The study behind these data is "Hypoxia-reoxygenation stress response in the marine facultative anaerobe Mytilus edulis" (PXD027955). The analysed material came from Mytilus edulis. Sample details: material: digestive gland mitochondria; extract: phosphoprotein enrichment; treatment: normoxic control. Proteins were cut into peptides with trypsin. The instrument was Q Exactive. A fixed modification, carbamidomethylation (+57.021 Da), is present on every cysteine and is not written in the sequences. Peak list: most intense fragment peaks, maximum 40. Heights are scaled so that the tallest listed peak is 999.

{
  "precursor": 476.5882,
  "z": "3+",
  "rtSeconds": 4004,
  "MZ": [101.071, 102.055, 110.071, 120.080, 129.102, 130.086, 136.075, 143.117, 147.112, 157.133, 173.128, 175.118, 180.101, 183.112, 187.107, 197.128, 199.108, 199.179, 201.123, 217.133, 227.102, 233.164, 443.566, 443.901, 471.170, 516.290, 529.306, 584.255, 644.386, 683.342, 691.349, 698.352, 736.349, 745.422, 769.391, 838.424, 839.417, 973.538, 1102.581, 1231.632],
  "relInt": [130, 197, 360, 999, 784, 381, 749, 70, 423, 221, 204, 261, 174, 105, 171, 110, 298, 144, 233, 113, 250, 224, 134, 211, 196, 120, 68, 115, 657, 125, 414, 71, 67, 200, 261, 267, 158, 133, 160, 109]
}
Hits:
* VPEEDLTPRPFK [99%]
PTMs: none
Calculated monoisotopic mass: 1426.7456 Da
Precursor mass error: -2.0 ppm
Intensity explained: 48%
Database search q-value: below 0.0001
Residues the ladder does not order: D5-L6, P8-F11
Identified fragments: y(1) 147.112; y(5) 644.386; y(6) 745.422; y(8) 973.538; y(9) 1102.581; y(10) 1231.632; y(11)+++ 443.566; b(2) 197.128; y(1)-H2O 129.102; y(1)-NH3 130.086; internal-PEED 471.170; internal-PEEDL 584.255; E immonium 102.055; F immonium 120.080; y(11)+++ M+1 443.901